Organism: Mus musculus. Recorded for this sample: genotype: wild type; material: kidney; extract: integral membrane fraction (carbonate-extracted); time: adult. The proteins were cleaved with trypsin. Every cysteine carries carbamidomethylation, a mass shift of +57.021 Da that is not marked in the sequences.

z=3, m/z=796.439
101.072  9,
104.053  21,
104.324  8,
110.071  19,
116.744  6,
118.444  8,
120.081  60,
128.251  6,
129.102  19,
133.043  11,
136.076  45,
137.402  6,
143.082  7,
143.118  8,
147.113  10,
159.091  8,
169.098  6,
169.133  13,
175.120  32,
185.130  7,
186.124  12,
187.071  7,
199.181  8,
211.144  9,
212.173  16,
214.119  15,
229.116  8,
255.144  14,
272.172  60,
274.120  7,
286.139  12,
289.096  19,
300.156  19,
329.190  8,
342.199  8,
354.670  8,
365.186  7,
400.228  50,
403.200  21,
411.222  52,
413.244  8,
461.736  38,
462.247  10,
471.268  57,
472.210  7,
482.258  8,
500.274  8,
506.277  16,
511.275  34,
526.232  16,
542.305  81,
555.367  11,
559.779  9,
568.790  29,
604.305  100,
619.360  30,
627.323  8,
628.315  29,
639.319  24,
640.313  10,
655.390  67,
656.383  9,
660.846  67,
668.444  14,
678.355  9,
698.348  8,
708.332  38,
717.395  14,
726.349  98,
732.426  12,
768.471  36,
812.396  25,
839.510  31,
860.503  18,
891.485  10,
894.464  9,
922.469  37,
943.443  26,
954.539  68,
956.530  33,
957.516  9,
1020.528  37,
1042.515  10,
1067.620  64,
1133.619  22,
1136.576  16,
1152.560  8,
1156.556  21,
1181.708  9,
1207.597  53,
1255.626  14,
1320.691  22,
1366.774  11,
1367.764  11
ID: M[+15.9949]ALPD[-18.0106]LSPVVDAIIDALLAAQPR
Estimated probability: 0.65
Next best: MALP[+15.9949]D[-18.0106]LSPVVDAIIDALLAAQPR (confidence 0.15)
The peaks do not settle the modification site.
Measured neutral mass: 2386.295 Da
Fragment annotation under the best match: 175.120 y1, 272.172 y2, 400.228 y3, 471.268 y4, 542.305 y5, 655.390 y6, 768.471 y7, 839.510 y8, 954.539 y9, 1067.620 y10, 1366.774 y13, 526.232 b5, 639.319 b6, 726.349 b7, 922.469 b9, 1136.576 b11, 1207.597 b12, 1320.691 b13, 255.144 y2-NH3, 708.332 b7-H2O, 143.082 AA internal, 185.130 AL internal, 187.071 DA internal, 211.144 LP internal, 286.139 VDA internal, 300.156 DAI internal, 411.222 PVVD internal, 482.258 PVVDA internal, 101.072 Imm-Q, 104.053 Imm-M